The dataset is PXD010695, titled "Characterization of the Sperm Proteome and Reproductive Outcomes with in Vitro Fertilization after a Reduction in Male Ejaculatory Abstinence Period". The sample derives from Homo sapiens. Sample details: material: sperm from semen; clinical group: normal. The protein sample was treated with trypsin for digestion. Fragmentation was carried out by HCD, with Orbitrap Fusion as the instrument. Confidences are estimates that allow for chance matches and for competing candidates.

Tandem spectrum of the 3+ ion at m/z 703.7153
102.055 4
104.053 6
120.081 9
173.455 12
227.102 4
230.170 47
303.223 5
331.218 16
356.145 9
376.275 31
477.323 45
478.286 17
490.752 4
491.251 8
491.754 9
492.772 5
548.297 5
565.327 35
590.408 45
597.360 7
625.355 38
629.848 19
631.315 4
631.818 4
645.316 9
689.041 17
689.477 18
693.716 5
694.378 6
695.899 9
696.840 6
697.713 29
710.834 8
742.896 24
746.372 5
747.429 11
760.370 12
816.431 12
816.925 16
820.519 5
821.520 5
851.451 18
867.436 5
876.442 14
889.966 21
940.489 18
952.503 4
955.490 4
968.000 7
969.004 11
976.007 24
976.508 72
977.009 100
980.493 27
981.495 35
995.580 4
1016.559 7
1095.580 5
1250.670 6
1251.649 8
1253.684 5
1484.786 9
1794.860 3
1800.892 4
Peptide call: unidentified